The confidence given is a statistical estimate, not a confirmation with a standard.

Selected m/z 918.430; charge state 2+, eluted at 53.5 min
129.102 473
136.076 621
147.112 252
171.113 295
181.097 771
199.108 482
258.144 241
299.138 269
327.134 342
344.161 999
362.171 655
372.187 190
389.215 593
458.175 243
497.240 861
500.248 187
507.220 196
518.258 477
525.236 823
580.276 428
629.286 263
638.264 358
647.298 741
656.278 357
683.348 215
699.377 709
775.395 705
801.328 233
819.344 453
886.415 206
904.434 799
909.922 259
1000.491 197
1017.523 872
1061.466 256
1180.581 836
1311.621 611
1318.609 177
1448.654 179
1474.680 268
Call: PTYYMYLEKEENQK, 99%
Molecular formula: C83H122N18O27S
Calculated monoisotopic mass: 1834.8448 Da
Organism: Homo sapiens
Precursor neutral mass: 1834.845 Da
Peak labels: 129.102 [y1-H2O], 136.076 [imm Y], 147.112 [y1], 171.113 [a2], 181.097 [b2-H2O], 199.108 [b2], 258.144 [y2-NH3], 299.138 [YY-CO internal], 327.134 [YY internal], 344.161 [b3-H2O], 362.171 [b3], 372.187 [y3-NH3], 389.215 [y3], 458.175 [YYM internal], 497.240 [a4], 500.248 [y4-H2O], 507.220 [b4-H2O], 518.258 [y4], 525.236 [b4], 629.286 [y5-H2O], 638.264 [b5-H2O], 647.298 [y5], 656.278 [b5], 775.395 [y6], 801.328 [b6-H2O], 819.344 [b6], 886.415 [y7-H2O], 904.434 [y7], 909.922 [precursor-NH3^2+], 1000.491 [y8-NH3], 1017.523 [y8], 1061.466 [b8], 1180.581 [y9], 1311.621 [y10], 1318.609 [b10], 1474.680 [y11]

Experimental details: Source organism: Homo sapiens. Fragmentation by HCD.